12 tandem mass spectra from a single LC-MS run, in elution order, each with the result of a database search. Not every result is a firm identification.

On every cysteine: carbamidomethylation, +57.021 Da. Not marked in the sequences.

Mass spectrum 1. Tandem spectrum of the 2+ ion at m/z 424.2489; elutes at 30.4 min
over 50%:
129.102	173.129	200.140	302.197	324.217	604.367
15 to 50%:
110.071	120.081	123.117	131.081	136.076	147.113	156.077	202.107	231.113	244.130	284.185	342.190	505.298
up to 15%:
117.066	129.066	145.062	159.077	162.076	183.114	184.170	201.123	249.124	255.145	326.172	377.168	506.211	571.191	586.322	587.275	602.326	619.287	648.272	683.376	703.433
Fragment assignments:
y1 +K	147.113
y5	505.298
y6 +V	604.367
y7 +V	703.433
b2 +SG	145.062
b3 +V	244.130
y1-H2O	129.102
y4-NH3^2	201.123
b8-H2O	683.376
a2	117.066
Rank 1: SGVVSTGLK
ID confidence: confident, 98%
Alternatives: none found
Error: +2.6 ppm
From protein: Elongation factor 2b (eef2b, Q6P3J5)
Order not shown by the fragments: S1-G2, S5-L8

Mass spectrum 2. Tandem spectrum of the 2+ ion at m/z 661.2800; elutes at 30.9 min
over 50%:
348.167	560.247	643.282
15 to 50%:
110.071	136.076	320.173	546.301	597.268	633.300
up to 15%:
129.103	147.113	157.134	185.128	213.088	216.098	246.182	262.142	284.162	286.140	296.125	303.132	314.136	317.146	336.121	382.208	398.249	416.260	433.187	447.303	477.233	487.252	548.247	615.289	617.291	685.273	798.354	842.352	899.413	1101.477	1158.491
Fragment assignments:
y3 +PNS	317.146
y6 +CAH	685.273
y7 +L	798.354
y8 +T	899.413
y10 +DS	1101.477
y11 +G	1158.491
b3 +YGD	336.121
Imm-H	110.071
Imm-Y	136.076
Rank 1: YGDSTLCAHPNS
ID confidence: fairly confident, 95%
Alternatives: none found
Error: +3.8 ppm
From protein: phosphoenolpyruvate carboxykinase (GTP) (pck2, Q6P3H6)
Order not shown by the fragments: C7-H9, P10-S12

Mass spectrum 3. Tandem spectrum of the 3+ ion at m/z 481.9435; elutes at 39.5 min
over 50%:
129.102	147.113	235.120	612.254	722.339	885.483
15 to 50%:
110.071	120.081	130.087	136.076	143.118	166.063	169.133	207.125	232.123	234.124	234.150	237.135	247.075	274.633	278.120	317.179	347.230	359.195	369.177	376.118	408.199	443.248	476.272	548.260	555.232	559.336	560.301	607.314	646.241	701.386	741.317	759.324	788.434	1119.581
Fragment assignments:
y1 +K	147.113
y7	788.434
y8 +P	885.483
y8^2	443.248
y10^2 +PH	560.301
b5	559.336
y1-H2O	129.102
y1-NH3	130.087
precursor-NH3^3	476.272
Imm-H	110.071
Rank 1: KPVPHPGWEGVLK
ID confidence: fairly confident, 85%
Alternatives: none found
Error: +3.6 ppm
From protein: Carboxylic ester hydrolase (cel.2, A0AB12XWH9)
Order not shown by the fragments: K1-V3, P4-H5, G7-L12

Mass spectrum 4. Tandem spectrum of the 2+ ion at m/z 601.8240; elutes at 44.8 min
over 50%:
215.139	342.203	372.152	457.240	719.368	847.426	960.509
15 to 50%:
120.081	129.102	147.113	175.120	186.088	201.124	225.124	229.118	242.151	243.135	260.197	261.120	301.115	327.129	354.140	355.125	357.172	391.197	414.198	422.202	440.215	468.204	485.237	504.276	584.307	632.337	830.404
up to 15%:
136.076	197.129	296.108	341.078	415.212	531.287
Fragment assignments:
y1 +R	175.120
y3 +TD	391.197
y4 +I	504.276
y5 +Q	632.337
y6 +S	719.368
y7 +Q	847.426
y8 +I	960.509
b2 +EI	243.135
y7-NH3	830.404
y7-H2O^2	415.212
b2-H2O	225.124
a2	215.139
internal-IQSQ	457.240
Rank 1: EIIQSQITDR
ID confidence: confident, 99%
Alternatives: none found
Error: +2.6 ppm
From protein: Extended synaptotagmin-1 isoform X1 (esyt1b, A0A8N7T8M6)
Order not shown by the fragments: E1-I2, T8-D9

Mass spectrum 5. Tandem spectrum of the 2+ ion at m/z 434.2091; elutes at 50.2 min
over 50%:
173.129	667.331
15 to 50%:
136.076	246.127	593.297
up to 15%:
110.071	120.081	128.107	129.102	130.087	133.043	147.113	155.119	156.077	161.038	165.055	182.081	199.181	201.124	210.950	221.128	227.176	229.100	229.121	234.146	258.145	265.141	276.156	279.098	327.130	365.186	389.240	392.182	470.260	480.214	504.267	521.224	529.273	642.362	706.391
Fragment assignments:
y1 +K	147.113
y2 +S	234.146
y3 +M	365.186
y4 +D	480.214
y5 +L	593.297
y1-H2O	129.102
y1-NH3	130.087
a1	133.043
a2	246.127
Rank 1: CILDMSK as its M+1 isotope
ID confidence: fairly confident, 90%
Alternatives: none found
From protein: Alcohol dehydrogenase 8b isoform X1 (adh8b, A0AC58H0Q9)
Order not shown by the fragments: C1-I2

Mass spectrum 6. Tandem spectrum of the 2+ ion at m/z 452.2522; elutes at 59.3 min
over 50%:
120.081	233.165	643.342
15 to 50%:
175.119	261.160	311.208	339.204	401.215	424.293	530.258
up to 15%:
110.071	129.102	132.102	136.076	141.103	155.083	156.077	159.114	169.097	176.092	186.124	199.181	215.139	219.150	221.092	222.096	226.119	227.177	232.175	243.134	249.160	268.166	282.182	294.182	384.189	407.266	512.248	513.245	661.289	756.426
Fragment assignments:
y1 +R	175.119
y3 +PE	401.215
y4 +E	530.258
y5 +I	643.342
y6 +L	756.426
b2 +FL	261.160
y3-NH3	384.189
y4-H2O	512.248
a2	233.165
internal-LI-CO	199.181
internal-IE-CO	215.139
internal-LI	227.177
internal-IE	243.134
Imm-F	120.081
Rank 1: FLIEPER
ID confidence: confident, 99%
Alternatives: none found
Error: +4.1 ppm
From protein: Dimethylglycine dehydrogenase, mitochondrial (dmgdh, A0AC58IBU5)
Order not shown by the fragments: P5-E6

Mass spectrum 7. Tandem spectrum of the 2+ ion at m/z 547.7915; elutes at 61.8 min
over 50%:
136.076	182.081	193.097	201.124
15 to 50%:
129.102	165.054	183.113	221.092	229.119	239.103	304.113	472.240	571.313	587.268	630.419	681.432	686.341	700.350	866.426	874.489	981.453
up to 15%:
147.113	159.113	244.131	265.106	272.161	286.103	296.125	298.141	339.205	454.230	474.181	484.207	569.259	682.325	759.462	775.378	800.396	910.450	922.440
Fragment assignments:
y1 +K	147.113
y6	630.419
y7 +E	759.462
y8 +D	874.489
b2 +GY	221.092
y1-H2O	129.102
a2	193.097
Imm-Y	136.076
Rank 1: GYDEGSIIIK
ID confidence: leaning, 80%
Alternatives: none found

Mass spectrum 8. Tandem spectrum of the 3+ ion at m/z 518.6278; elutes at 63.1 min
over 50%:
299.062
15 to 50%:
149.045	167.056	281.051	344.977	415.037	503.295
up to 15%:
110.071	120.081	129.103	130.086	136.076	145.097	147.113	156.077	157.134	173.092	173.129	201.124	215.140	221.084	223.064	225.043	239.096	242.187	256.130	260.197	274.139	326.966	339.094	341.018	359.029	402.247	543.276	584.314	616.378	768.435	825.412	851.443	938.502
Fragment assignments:
y4	402.247
y5 +T	503.295
y6 +I	616.378
b5	543.276
b9	825.412
b10 +I	938.502
Rank 1: GKEEVPAGGIITGIGR
ID confidence: fairly confident, 85%
Alternatives: none found
Error: +2.7 ppm
From protein: Methylcrotonoyl-CoA carboxylase beta chain, mitochondrial (mccc2, Q6NWI5)
Order not shown by the fragments: G1-V5, P6-G9, G13-R16

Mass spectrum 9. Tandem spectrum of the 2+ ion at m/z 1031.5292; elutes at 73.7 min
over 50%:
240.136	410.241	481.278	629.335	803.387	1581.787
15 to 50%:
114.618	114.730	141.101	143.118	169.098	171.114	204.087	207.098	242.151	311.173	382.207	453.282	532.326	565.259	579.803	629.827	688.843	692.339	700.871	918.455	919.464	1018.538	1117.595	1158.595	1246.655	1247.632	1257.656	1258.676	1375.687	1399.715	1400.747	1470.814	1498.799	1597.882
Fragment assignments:
y2 +TS	207.098
y15	1581.787
b2 +AV	171.114
b3 +A	242.151
b5 +PA	410.241
b6 +A	481.278
b16	1498.799
b17 +V	1597.882
b19-H2O^2	919.464
a2	143.118
a6	453.282
a16	1470.814
internal-APA	240.136
internal-APAA	311.173
Rank 1: AVAPAAPPDRPADAVVVEETS
ID confidence: fairly confident, 85%
Alternatives: none found
Error: +2.9 ppm
From protein: Peroxisomal multifunctional enzyme type 2 (hsd17b4, Q8AYH1)
Order not shown by the fragments: A1-V2, P4-A5, P7-V16, T20-S21

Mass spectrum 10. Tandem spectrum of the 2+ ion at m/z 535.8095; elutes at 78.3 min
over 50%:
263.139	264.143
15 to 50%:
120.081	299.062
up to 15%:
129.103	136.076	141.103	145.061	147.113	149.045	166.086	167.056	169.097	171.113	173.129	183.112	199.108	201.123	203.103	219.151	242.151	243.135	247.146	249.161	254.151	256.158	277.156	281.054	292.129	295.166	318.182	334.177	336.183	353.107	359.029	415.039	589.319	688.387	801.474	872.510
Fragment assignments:
y1 +K	147.113
y5	589.319
y5^2	295.166
y6 +V	688.387
y7 +L	801.474
y8 +A	872.510
b2 +TP	199.108
y1-H2O	129.103
y6-NH3^2	336.183
a2	171.113
a3	242.151
Rank 1: TPALVVDLDK
ID confidence: leaning, 80%
Alternatives: none found

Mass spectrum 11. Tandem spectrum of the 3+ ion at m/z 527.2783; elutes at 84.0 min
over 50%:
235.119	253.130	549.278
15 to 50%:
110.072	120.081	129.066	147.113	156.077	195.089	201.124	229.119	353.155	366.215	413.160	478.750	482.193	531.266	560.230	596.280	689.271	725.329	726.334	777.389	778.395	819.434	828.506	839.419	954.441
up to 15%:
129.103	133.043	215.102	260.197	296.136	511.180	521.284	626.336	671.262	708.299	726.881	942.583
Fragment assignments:
y1 +K	147.113
y2 +I	260.197
y8	828.506
b2 +GA	129.066
y1-H2O	129.103
Imm-H	110.072
Rank 1: GADEEHLGIMGPIIK
ID confidence: tentative, 55%
Alternatives: none found

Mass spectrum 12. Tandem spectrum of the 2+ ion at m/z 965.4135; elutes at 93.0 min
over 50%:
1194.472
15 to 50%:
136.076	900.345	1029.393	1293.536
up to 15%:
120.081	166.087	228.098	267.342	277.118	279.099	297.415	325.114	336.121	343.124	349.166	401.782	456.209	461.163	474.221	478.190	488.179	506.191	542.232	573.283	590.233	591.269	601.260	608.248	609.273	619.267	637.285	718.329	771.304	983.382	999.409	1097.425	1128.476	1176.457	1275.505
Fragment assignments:
y1 +F	166.087
y8	983.382
y10 +GG	1097.425
y11 +P	1194.472
y12 +V	1293.536
b2 +YD	279.099
b3 +G	336.121
b6 +STI	637.285
y2-H2O	277.118
y11-H2O	1176.457
b5-H2O	506.191
b6-H2O	619.267
internal-PGGH	349.166
Imm-F	120.081
Imm-Y	136.076
Rank 1: YDGSTIVPGGHGSDYEEF
ID confidence: fairly confident, 90%
Alternatives: none found
Error: +3.1 ppm
From protein: Coactosin-like protein (cotl1, Q6PFT7)
Order not shown by the fragments: Y1-D2, S4-I6, H11-E17

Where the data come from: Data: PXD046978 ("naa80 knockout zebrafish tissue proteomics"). The analysed material came from Danio rerio. Tissue lysis in NP-40 buffer, reduction/alkylation, protein aggregation capture on magnetic beads, trypsin/LysC digestion, C18 desalting; nanoLC 50 cm C18, 195 min gradient, Orbitrap Exploris 480 DDA Top15 HCD. Proteins were digested with trypsin. The peptide ions were fragmented by HCD; the mass spectrometer was Orbitrap Exploris 480.